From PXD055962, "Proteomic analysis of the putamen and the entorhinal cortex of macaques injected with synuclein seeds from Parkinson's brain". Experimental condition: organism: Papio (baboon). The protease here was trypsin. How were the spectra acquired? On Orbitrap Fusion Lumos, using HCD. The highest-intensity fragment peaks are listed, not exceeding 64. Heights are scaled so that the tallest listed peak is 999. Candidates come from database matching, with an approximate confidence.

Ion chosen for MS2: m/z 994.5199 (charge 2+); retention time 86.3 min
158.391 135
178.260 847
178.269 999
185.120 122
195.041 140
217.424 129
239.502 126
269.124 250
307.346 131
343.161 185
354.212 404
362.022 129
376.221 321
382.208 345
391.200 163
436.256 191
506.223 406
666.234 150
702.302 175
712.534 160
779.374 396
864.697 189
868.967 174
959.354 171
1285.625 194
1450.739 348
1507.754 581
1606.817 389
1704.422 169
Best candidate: GPNIVGPYGLLQPFADAMK
Confidence in the match: 90%
PTMs: none; Chemical formula: C92H142N22O25S; Calculated mass: 1987.0237 Da; Error: +0.8 ppm; Bonds covered: 5 of 18; Protein match: NADH-ubiquinone oxidoreductase chain 1 (ND1, K9MVJ3)
Interpreted peaks:
| m/z | ion |
|---|---|
| 1507.754 | y_14 |
| 354.212 | a_4 |
| 779.374 | y_7 |
| 1606.817 | y_15 |
| 1450.739 | y_13 |
| 382.208 | b_4 |
| 269.124 | b_3 |